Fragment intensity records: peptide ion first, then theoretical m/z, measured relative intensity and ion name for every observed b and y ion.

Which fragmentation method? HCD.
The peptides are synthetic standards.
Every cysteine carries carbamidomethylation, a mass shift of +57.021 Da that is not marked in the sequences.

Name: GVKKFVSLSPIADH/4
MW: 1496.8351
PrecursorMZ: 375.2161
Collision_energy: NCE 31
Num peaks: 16
156.077 100 y1
157.097 8 b2
271.104 31 y2
276.642 12 y5(2+)
342.141 80 y3
373.732 3 b7(2+)
430.274 4 b8(2+)
455.225 17 y4
473.790 13 b9(2+)
522.316 3 b10(2+)
552.278 5 y5
560.355 2 b5
659.424 4 b6
746.456 10 b7
859.540 1 b8
946.572 1 b9

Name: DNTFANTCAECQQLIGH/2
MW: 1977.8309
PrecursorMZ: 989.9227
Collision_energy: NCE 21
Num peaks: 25
156.077 12 y1
213.098 100 y2
230.077 9 b2
326.182 38 y3
331.125 29 b3
439.266 20 y4
478.193 25 b4
549.230 36 b5
567.325 17 y5
663.273 16 b6
695.383 12 y6
751.330 13 y13(2+)
764.321 23 b7
824.864 36 y14(2+)
855.414 38 y7
875.388 22 y15(2+)
924.352 6 b8
984.457 39 y8
995.389 9 b9
1055.494 39 y9
1124.431 12 b10
1215.525 45 y10
1316.572 35 y11
1430.615 29 y12
1501.652 20 y13

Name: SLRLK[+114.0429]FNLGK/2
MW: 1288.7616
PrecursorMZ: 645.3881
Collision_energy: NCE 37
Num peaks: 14
147.113 38 y1
201.123 11 b2
204.134 100 y2
317.218 29 y3
357.224 32 b3
430.261 7 b6(2+)
431.261 10 y4
470.309 16 b4
578.330 7 y5
712.446 24 b5
859.515 28 b6
973.558 81 b7
1086.642 24 b8
1143.663 21 b9

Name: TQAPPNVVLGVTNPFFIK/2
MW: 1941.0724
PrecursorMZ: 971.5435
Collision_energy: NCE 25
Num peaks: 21
230.114 7 b2
260.197 1 y2
301.151 6 b3
407.265 1 y3
651.386 3 y5
708.367 4 b7
765.429 2 y6
772.945 1 y14(2+)
807.436 3 b8
821.472 100 y15(2+)
856.990 14 y16(2+)
866.477 4 y7
920.520 2 b9
965.545 1 y8
1022.567 8 y9
1135.651 7 y10
1234.719 8 y11
1333.788 1 y12
1544.884 5 y14
1641.936 5 y15
1712.973 2 y16

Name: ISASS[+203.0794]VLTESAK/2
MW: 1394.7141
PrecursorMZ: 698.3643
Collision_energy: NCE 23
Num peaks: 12
147.113 11 y1
201.123 100 b2
272.160 8 b3
305.182 11 y3
359.193 31 b4
434.225 14 y4
535.272 61 y5
648.356 86 y6
747.425 50 y7
1037.536 12 y8
1124.568 12 y9
1195.605 32 y10

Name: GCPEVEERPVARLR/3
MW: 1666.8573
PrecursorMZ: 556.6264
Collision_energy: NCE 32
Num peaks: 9
175.119 2 y1
218.059 13 b2
434.285 5 y7(2+)
498.807 5 y8(2+)
563.328 4 y9(2+)
612.862 12 y10(2+)
677.383 9 y11(2+)
711.462 2 y6
725.910 100 y12(2+)

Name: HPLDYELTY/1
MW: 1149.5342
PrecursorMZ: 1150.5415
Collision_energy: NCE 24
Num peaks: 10
235.119 37 b2
348.203 14 b3
463.230 26 b4
626.293 26 b5
688.319 3 y5
755.336 53 b6
868.420 88 b7
916.430 49 y7
969.468 91 b8
1013.483 100 y8

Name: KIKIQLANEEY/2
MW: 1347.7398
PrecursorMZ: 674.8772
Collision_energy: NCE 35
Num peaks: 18
182.081 100 y1
242.186 26 b2
311.124 8 y2
362.758 3 b6(2+)
370.281 12 b3
398.276 2 b7(2+)
440.166 2 y3
455.298 6 b8(2+)
483.365 9 b4
519.819 13 b9(2+)
554.209 1 y4
584.340 7 b10(2+)
611.424 10 b5
724.508 10 b6
795.545 14 b7
1038.631 10 b9
1107.568 2 y9
1167.673 2 b10

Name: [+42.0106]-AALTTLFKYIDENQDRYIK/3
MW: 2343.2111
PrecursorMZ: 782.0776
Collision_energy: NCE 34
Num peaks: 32
147.113 24 y1
185.092 92 b2
260.197 8 y2
290.184 7 y4(2+)
298.176 100 b3
399.224 23 b4
423.260 5 y3
468.749 5 y7(2+)
533.270 17 y8(2+)
579.361 29 y4
613.356 5 b6
647.325 7 y10(2+)
694.388 10 y5
728.857 22 y11(2+)
792.904 35 y12(2+)
822.447 7 y6
866.439 52 y13(2+)
922.981 29 y14(2+)
936.490 16 y7
973.505 44 y15(2+)
1024.028 82 y16(2+)
1043.018 5 b17(2+)
1051.582 5 b9
1065.532 29 y8
1080.570 13 y17(2+)
1116.089 6 y18(2+)
1180.559 38 y9
1279.693 7 b11
1293.643 26 y10
1456.707 31 y11
1584.802 5 y12
1731.870 3 y13

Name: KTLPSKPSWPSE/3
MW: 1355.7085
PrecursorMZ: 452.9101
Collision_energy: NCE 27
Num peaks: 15
148.060 100 y1
230.150 7 b2
235.092 33 y2
332.145 27 y3
343.234 38 b3
420.253 4 b8(2+)
440.287 4 b4
513.293 42 b9(2+)
518.225 2 y4
527.319 8 b5
561.819 6 b10(2+)
605.335 17 b11(2+)
655.414 4 b6
702.309 2 y6
1025.578 4 b9

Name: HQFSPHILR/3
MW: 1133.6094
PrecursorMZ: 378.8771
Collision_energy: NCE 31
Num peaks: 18
175.119 45 y1
250.616 3 b4(2+)
266.125 31 b2
269.677 33 y4(2+)
288.203 44 y2
318.203 46 y5(2+)
361.719 8 y6(2+)
367.672 12 b6(2+)
401.287 100 y3
413.193 15 b3
435.253 3 y7(2+)
500.225 36 b4
538.346 58 y4
597.278 8 b5
635.399 48 y5
722.431 25 y6
734.337 5 b6
869.499 6 y7

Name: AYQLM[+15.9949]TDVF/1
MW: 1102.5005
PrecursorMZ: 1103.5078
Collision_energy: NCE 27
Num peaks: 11
235.108 14 b2
265.155 3 y2
363.166 100 b3
476.250 57 b4
481.229 5 y4
623.286 50 b5
628.265 17 y5
724.333 13 b6
741.349 12 y6
839.360 45 b7
938.429 35 b8